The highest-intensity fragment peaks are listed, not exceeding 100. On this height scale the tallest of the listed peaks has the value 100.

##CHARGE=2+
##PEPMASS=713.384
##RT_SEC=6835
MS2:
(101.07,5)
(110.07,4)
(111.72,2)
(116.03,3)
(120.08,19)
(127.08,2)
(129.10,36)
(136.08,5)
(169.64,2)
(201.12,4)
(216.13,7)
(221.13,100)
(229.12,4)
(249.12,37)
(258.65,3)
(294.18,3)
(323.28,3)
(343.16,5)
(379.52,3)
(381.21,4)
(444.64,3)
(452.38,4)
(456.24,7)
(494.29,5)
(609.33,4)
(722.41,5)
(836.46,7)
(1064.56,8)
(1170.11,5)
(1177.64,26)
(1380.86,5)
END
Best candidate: TFLDLNLDLSKF
How sure: high
Other contenders: -
Modified residues: none
Elemental formula: C67H104N14O20
Monoisotopic mass: 1424.7551 Da
Share of listed intensity explained: 74%
Bond coverage: 8 of 11
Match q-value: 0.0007
From protein: NADH dehydrogenase [ubiquinone] flavoprotein 3, mitochondrial (Ndufv3, Q8BK30)
Location: 79-90
Organism: Mus musculus
Observed mass: 1424.753 Da
Matched peaks: y2 = 294.18 | y3 = 381.21 | y4 = 494.29 | y5 = 609.33 | y6 = 722.41 | y7 = 836.46 | y9 = 1064.56 | y10 = 1177.64 | b2 = 249.12 | a2 = 221.13 | internal-LS = 201.12 | internal-SK = 216.13 | internal-LD = 229.12 | internal-DLN = 343.16 | internal-LDLN = 456.24 | immonium F = 120.08

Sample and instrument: Taxonomy: Mus musculus. FACS-sorted cells or tissue homogenised in 6 M guanidine HCl, 80% acetonitrile precipitation, HLB µElution SPE, reduction and alkylation; nano-flow LC-MS/MS on Q Exactive Plus, data-dependent acquisition, PEAKS identification. Protease: none.